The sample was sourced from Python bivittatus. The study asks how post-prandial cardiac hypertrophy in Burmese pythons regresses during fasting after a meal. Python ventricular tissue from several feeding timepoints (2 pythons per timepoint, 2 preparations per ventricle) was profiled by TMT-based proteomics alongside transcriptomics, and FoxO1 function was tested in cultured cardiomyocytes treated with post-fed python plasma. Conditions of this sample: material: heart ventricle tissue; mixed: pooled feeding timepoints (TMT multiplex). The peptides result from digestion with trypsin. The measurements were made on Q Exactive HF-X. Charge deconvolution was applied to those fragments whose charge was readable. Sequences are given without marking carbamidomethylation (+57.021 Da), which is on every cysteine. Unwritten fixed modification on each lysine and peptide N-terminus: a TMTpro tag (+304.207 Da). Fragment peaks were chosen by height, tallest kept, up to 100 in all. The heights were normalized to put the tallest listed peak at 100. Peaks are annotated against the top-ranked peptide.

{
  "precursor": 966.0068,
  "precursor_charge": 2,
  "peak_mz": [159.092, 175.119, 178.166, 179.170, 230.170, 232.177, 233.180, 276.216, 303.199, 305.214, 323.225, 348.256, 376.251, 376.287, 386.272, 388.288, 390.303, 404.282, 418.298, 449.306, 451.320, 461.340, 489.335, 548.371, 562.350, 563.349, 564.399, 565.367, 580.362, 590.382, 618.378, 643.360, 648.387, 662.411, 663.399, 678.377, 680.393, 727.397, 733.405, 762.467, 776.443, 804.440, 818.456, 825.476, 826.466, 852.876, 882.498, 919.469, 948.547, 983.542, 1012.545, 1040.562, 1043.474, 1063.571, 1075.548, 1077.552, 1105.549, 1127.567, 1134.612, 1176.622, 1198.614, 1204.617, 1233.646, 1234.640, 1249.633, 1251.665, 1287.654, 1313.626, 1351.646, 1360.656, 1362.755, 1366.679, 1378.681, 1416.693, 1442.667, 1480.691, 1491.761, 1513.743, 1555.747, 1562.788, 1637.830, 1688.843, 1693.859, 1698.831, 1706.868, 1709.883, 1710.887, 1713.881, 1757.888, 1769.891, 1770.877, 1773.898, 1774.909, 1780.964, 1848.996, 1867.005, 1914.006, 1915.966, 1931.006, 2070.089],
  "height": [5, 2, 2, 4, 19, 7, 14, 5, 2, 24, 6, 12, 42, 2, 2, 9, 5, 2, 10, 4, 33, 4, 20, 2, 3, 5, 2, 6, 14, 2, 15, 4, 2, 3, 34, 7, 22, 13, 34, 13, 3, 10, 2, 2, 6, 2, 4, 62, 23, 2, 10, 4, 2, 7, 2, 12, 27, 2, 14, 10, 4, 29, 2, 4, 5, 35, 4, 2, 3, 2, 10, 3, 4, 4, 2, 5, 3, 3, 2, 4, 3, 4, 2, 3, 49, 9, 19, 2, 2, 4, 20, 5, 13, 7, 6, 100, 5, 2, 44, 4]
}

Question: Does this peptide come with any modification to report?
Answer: Yes, modified as follows: oxidation on M9.

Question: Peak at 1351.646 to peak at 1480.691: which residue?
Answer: A residue mass of 129.043, that of glutamate (E), matches the observed gap of 129.045.

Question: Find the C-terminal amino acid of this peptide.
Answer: It is lysine (K).

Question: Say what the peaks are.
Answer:
919.469: b6
1931.006: p
376.251: b1
663.399: y3-64
733.405: b4
451.320: y1
1204.617: b8
1105.549: b7
305.214: tag ion
948.547: y5-64
489.335: b2
618.378: b3
1134.612: y7-64
580.362: y2
727.397: y3
762.467: y4-64
1077.552: a7
348.256: a1
804.440: b5
1176.622: a8
1012.545: y5
1063.571: y6-64
826.466: y4
1249.633: y8-64
159.092: imm. W
1480.691: b10
1416.693: b10-64
461.340: a2
1198.614: y7
1287.654: b9-64
1378.681: y9-64
776.443: a5
1491.761: y10-64
562.350: y2-18
1351.646: b9
1127.567: y6
1442.667: y9
1313.626: y8
590.382: a3

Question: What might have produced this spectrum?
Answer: AIEDADWVM[Oxidation]EK 99%

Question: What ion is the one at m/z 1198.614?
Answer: Ion: y7. m/z: 1198.614. Corresponds to the last 7 residues (ADWVMEK), charge 1+.

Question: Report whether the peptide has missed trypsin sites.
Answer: No site was missed.